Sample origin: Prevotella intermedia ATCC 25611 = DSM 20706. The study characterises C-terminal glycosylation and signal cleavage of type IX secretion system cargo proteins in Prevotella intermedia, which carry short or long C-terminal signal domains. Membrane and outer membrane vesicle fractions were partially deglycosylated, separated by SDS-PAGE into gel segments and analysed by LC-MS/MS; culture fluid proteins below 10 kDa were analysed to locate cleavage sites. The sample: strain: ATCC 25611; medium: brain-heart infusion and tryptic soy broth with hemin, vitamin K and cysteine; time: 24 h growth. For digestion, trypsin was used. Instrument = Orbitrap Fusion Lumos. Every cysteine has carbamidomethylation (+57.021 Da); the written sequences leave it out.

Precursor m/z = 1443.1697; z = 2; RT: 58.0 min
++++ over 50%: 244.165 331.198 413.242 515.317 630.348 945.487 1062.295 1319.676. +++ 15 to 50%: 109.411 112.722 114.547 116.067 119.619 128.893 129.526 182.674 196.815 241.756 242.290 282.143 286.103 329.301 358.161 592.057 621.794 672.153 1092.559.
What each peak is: 244.165: y2 +PK, 331.198: y3 +S, 515.317: y5 +LA, 630.348: y6 +D, 945.487: y9 +SDI, 1092.559: y10 +F, 1319.676: y13 +GGL, 358.161: b3 +IED, 413.242: internal IDLA
Best candidate: IEDSTLGQDSEEDFGGLFSDIDLASPK
Assignment confidence: 90%
Formula: C124H189N29O50
Matched intensity: 48%
Stretches of unproven order: I1-D3, S4-F14, G15-L17, S19-I21, L23-A24, P26-K27